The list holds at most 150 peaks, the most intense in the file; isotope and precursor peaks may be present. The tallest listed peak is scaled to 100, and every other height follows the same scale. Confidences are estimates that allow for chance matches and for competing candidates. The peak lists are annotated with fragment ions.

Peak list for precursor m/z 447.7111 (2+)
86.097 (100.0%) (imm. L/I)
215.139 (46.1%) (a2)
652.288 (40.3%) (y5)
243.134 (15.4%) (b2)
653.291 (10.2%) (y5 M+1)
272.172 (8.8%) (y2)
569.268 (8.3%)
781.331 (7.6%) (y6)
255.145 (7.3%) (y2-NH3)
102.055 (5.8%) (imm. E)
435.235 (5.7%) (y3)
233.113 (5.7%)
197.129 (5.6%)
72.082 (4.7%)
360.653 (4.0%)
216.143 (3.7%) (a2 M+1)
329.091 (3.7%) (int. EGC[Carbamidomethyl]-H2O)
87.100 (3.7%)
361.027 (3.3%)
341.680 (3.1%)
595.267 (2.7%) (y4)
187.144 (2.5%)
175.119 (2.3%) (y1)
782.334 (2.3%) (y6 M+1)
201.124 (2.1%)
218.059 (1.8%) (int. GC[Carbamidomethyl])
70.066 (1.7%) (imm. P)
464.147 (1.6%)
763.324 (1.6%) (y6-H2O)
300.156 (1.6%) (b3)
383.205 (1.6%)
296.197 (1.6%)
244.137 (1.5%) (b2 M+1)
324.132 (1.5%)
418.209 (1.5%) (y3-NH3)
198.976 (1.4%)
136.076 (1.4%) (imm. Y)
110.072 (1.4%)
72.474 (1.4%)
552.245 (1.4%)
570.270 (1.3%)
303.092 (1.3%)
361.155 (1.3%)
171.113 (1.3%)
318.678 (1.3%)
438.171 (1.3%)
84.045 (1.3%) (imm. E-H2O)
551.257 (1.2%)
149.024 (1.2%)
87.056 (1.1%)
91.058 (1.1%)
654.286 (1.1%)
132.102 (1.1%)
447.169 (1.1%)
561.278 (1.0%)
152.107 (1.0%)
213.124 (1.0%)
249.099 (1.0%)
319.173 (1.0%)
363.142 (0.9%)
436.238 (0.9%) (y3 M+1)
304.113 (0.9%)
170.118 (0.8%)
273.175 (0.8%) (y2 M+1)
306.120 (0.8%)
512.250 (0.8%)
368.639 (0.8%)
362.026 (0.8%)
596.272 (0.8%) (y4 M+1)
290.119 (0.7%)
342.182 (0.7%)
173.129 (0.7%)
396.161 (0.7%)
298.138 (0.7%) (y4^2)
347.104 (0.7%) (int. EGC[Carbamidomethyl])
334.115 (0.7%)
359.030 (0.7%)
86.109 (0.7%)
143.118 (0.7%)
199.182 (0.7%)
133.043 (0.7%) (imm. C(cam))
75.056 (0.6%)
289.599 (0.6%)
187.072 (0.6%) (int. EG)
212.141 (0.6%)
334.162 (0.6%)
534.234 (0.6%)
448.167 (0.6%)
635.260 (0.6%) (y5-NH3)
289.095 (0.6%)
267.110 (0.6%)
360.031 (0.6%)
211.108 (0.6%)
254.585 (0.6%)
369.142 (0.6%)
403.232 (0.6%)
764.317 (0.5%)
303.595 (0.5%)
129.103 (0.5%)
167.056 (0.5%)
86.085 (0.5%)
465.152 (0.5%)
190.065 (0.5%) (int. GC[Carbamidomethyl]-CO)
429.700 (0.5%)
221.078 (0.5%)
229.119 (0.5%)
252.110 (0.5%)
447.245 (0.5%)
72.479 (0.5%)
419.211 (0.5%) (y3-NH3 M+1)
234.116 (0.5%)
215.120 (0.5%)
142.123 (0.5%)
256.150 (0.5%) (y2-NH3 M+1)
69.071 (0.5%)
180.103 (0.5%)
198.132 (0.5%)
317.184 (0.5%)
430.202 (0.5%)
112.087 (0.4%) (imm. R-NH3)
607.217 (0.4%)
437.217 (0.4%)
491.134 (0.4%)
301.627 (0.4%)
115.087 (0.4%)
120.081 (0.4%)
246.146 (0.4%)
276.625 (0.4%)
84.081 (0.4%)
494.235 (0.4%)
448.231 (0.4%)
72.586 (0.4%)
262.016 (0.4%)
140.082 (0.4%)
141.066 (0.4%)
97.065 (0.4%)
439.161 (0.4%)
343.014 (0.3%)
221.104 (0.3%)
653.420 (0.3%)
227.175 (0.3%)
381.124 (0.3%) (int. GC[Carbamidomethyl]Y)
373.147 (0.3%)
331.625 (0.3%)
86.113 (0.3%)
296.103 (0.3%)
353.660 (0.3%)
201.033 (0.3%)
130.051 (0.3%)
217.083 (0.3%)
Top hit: LEGC[Carbamidomethyl]YPR
Estimated probability: 0.99
Close rivals: n/a
Calculated monoisotopic mass: 893.4065 Da
Share of listed intensity explained: 71%
Backbone bonds with an ion: 6 of 6
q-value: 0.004
Protein match: Mucin-2 (Muc2, Q80Z19)
Position in protein: 1158-1164
Species: Mus musculus
Observed mass: 893.408 Da
Residues whose order the peaks leave open: none

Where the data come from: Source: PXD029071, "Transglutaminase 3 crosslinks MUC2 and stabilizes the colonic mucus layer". Origin (species): Mus musculus. Protease: trypsin. MS instrument: Q Exactive HF | fragmentation: HCD.